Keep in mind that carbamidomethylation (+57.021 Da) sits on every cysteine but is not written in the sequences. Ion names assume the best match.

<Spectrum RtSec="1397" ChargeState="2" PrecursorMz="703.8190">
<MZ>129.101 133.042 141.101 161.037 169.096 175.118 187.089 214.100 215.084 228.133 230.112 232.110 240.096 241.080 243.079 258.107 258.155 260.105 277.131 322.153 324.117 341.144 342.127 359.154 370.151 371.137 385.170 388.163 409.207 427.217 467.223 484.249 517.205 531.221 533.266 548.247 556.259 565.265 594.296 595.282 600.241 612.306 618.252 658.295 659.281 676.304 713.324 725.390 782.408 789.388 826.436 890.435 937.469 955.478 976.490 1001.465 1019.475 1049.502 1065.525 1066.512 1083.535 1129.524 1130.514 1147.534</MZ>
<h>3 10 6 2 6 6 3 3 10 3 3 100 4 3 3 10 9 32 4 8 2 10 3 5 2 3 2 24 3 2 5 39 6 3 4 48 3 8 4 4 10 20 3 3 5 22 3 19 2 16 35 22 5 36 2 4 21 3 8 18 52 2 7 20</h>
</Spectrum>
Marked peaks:
m/z 175.118: y1 +R
m/z 322.153: y2 +M[Oxidation]
m/z 548.247: y4 +PE
m/z 676.304: y5 +Q
m/z 789.388: y6 +I
m/z 890.435: y7 +T
m/z 1019.475: y8 +E
m/z 1147.534: y9 +Q
m/z 260.105: b2 +CV
m/z 388.163: b3 +Q
m/z 517.205: b4 +E
m/z 618.252: b5 +T
m/z 258.155: y2-64
m/z 484.249: y4-64
m/z 531.221: y4-17
m/z 612.306: y5-64
m/z 658.295: y5-18
m/z 659.281: y5-17
m/z 725.390: y6-64
m/z 826.436: y7-64
m/z 955.478: y8-64
m/z 1001.465: y8-18
m/z 1083.535: y9-64
m/z 1129.524: y9-18
m/z 1130.514: y9-17
m/z 565.265: y9-18^2
m/z 370.151: b3-18
m/z 371.137: b3-17
m/z 600.241: b5-18
m/z 713.324: b6-18
m/z 133.042: a1
m/z 232.110: a2
m/z 228.133: int. VQ
m/z 230.112: int. QE-28
m/z 240.096: int. QE-18
m/z 258.107: int. QE
m/z 341.144: int. QET-18
m/z 359.154: int. QET
Match: CVQETIQPEM[Oxidation]R
Probability: 99%
Other possibilities: none in contention
Modified residues: oxidation on M10; Calculated mass: 1405.6330 Da; Cleavages seen: 8 of 10; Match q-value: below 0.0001; Precursor neutral mass: 1405.623 Da; Residues whose order the peaks leave open: C1-V2, P8-E9

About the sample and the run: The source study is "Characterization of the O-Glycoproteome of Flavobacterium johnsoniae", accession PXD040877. The sample originates from Flavobacterium johnsoniae UW101. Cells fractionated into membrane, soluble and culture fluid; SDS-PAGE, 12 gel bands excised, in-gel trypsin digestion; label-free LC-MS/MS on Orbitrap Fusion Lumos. The enzyme used for digestion was trypsin. For these measurements the instrument was Orbitrap Fusion Lumos.